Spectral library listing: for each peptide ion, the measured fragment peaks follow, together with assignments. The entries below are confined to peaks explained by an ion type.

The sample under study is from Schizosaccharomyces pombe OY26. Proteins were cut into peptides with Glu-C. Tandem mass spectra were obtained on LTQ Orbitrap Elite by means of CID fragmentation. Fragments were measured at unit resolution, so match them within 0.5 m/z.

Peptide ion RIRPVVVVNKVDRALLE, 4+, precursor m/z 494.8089
(148.19,3) y1|(261.21,3) y2|(410.82,8) b7++|(421.26,19) b11+++|(451.55,23) b8-H2O++|(460.66,19) b8++|(517.47,13) b9++|(581.64,29) b10++|
(601.50,30) y5|(610.76,100) b16+++|(716.45,16) y6|(717.43,6) y6 isotope|(815.56,7) y7|(816.72,4) y7 isotope
Conf.: 99%

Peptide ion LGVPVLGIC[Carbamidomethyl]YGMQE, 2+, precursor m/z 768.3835
(258.27,4) y2-H2O|(276.29,6) y2|(367.38,8) b4|(438.36,13) a5|(466.34,56) b5|(467.35,11) b5 isotope|(551.55,4) a6|(579.47,28) b6|
(627.35,18) y5|(628.48,8) y5 isotope|(636.51,18) b7|(721.58,26) a8|(731.51,8) b8-H2O|(787.33,100) y6|(900.55,6) y7|(909.70,10) b9|
(957.48,30) y8|(1070.49,86) y9|(1260.71,19) b12|(1266.74,13) y11|(1388.89,5) b13|(1389.95,4) b13 isotope
Conf.: 99%

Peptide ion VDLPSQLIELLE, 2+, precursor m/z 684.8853
(243.19,5) y2-H2O|(261.20,8) y2|(356.24,15) y3-H2O|(503.31,34) y4|(504.38,5) y4 isotope|(616.41,21) y5|(623.34,8) b6-NH3|(640.36,11) b6|
(729.59,18) y6|(753.51,31) b7|(857.49,6) y7|(866.49,100) b8|(867.62,5) b8 isotope|(944.48,7) y8|(995.65,34) b9|(1041.73,13) y9|
(1108.71,34) b10|(1221.67,17) b11
Conf.: 99%

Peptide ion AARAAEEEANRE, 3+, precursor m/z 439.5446
(148.01,19) y1|(271.22,7) a3|(285.82,16) b6++|(299.23,9) b3|(304.22,11) y2|(350.24,39) b7++|(370.21,15) b4|(401.25,21) y3-NH3|
(489.34,100) y4|(490.30,18) y4 isotope|(570.34,60) b6|(571.38,11) b6 isotope|(585.61,26) b11++|(618.34,40) y5|(619.36,8) y5 isotope|(681.39,8) b7-H2O|
(699.41,24) b7|(700.31,8) b7 isotope|(747.37,10) y6|(828.41,9) b8
Conf.: 95%

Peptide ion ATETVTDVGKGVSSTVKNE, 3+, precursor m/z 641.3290
(373.19,4) y3-NH3|(390.17,6) y3|(484.22,11) b5-H2O|(489.28,11) y4|(502.26,7) b5|(530.28,5) b11++|(553.47,14) y11++|(580.07,11) b12++|
(585.24,6) b6-H2O|(590.32,9) y5|(591.51,4) y5 isotope|(603.00,18) y12++|(660.52,13) y13++|(677.32,9) y6|(678.41,5) y6 isotope|(708.54,9) b15-H2O++|
(711.03,100) y14++|(717.46,5) b15++|(760.57,25) y15++|(764.37,31) y7|(765.37,7) y7 isotope|(811.12,36) y16++|(875.62,46) y17++|(888.20,10) b18++|
(1059.55,6) b11|(1060.53,4) b11 isotope|(1158.61,4) b12
Conf.: 99%